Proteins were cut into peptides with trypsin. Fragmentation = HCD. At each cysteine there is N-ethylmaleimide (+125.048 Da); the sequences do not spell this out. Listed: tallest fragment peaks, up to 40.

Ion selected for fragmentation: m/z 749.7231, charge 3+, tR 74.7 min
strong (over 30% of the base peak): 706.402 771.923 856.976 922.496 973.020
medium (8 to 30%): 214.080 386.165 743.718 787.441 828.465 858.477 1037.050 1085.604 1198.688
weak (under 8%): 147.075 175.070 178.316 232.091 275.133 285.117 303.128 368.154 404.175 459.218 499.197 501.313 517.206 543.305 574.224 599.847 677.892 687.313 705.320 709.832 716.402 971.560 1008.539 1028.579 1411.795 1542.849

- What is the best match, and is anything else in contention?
  SSGATMGIMGGVLGGIAANTPTRK, probability 99%

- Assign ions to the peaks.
  y18++ (856.976) | y16++ (771.923) | y19++ (922.496) | y20++ (973.020) | y15++ (706.402) | y11+ (1085.604) | y22++ (1037.050) | y17++ (828.465) | y8+ (858.477) | y12+ (1198.688) | b3-H2O+ (214.080) | parent-H2O+++ (743.718) | b5-H2O+ (386.165) | y7+ (787.441) | y10+ (1028.579) | b3+ (232.091) | y4+ (501.313) | y12++ (599.847) | y15+ (1411.795) | b6-H2O+ (517.206) | y21++ (1008.539) | y14++ (677.892) | b4+ (303.128) | b5+ (404.175) | a2+ (147.075) | a4+ (275.133) | y6+ (716.402) | b7-H2O+ (574.224) | y16+ (1542.849) | b8-H2O+ (687.313) | b2+ (175.070) | y11++ (543.305) | y9+ (971.560) | b8+ (705.320) | b4-H2O+ (285.117)

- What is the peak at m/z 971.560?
  m/z: 971.560 | Ion: y9+ | Description: the last 9 residues (IAANTPTRK), charge 1+

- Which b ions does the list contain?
  b2, b3, b4, b5 and b8.

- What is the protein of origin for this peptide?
  BY PROTMAP: gi|472585966|gb|EMS23508.1| GYF domain containing protein [Rhodosporidium toruloides NP11] gi|647395636|emb|CDR37217.1| RHTO0S02e12134g1_1 [Rhodosporidium toruloides] (FGENESH: predicted gene_5.163, A0A0K3CDT5, Rhodotorula toruloides), residues 256 to 279 (other genes whose proteins hold it: 1).